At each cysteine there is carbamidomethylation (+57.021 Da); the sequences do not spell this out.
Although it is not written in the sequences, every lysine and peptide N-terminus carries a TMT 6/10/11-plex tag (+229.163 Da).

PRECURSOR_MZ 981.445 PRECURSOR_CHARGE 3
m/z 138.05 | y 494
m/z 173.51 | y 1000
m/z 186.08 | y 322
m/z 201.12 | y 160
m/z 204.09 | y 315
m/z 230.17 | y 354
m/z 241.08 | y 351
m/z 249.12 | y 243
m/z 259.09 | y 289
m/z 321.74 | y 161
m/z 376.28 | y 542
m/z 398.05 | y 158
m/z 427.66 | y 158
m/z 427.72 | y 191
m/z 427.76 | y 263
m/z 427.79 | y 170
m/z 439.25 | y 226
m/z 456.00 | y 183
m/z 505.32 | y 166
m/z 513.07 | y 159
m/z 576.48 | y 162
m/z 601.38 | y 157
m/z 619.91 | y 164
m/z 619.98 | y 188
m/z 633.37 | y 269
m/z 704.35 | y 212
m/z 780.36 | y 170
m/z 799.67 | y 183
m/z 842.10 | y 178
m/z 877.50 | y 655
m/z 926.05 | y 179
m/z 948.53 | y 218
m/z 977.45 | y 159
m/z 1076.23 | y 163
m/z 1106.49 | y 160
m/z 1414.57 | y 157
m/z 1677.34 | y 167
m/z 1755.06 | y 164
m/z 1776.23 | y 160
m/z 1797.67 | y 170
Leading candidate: MEDVGSEEEQEEEDEAPFQEK
ID confidence: 0.90
Modified residues: only the fixed ones; Calculated mass: 2941.3065 Da; Cleavages seen: 8 of 20; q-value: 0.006; Species: Homo sapiens; Order not fixed by the main ion series: M1-V4, G5-E7, E9-E15, P17-F18
Peak identities: 230.17 tag ion, 376.28 y1, 439.25 y5²⁺, 505.32 y2, 633.37 y3, 704.35 b4, 877.50 y5, 948.53 y6, 977.45 b7, 1106.49 b8

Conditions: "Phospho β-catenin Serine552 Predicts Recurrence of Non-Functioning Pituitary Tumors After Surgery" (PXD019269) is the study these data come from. Sample species: Homo sapiens. Recorded for this sample: material: pituitary tumour tissue; clinical group: non-functioning pituitary tumour; extract: TiO2 phosphopeptide enrichment; tmt channels: non-invasive/non-recurrent (126), invasive (127, 129), recurrent (130); fraction: bRPLC fraction 3. The sample was digested using trypsin. Precursors were fragmented using HCD; instrument: LTQ Orbitrap.